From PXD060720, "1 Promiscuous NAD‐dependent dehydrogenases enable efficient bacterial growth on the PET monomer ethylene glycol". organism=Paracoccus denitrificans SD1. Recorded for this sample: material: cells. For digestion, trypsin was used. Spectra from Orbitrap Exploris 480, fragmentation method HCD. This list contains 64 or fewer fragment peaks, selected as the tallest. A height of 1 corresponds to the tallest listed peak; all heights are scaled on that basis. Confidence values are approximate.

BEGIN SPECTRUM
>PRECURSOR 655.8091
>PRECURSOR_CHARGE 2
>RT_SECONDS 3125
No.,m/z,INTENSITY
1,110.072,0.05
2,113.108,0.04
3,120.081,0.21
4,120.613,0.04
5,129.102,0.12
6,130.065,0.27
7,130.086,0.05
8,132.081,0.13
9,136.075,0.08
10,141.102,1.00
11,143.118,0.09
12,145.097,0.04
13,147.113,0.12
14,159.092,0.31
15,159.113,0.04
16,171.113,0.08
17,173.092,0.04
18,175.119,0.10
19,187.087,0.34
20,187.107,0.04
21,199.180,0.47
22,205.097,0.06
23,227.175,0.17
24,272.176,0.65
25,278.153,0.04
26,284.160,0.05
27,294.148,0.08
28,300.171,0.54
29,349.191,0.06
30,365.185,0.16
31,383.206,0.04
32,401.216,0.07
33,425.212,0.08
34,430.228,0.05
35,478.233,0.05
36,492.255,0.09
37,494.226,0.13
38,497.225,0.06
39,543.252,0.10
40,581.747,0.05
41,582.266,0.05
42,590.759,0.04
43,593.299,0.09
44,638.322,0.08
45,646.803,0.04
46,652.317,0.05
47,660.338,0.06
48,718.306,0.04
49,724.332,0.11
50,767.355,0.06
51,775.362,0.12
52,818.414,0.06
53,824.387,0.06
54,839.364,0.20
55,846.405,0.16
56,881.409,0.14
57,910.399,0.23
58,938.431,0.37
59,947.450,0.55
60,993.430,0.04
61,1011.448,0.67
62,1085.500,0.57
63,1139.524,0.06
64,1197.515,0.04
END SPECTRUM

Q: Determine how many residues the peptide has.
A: The peptide is 11 residues long.

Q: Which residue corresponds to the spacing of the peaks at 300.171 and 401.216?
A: A gap of 101.045 fits threonine (T), residue mass 101.048.

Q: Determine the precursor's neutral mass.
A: M = (m/z − 1.00728) × 2 = 1309.604 Da.

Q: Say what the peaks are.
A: y1-H2O at 129.102, y1-NH3 at 130.086, y1 at 147.113, Imm-W at 159.092, a2 at 272.176, y2 at 294.148, b2 at 300.171, y3 at 365.185, b3-H2O at 383.206, b3 at 401.216, y4-CH4SO at 430.228, y4 at 494.226, y9-H2O^2 at 497.225, y10-NH3^2 at 590.759, y5 at 593.299, precursor-H2O^2 at 646.803, y6-CH4SO at 660.338, y6 at 724.332, y7-CH4SO at 775.362, y7 at 839.364, y8-CH4SO at 846.405, y8 at 910.399, y9-CH4SO at 947.450, y9-H2O at 993.430, y9 at 1011.448, y10 at 1197.515

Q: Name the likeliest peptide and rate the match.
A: LWTADMVEAM[Oxidation]K (almost certain)

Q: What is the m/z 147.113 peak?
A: m/z 147.113, ion y1, the last residue (K), charge 1+.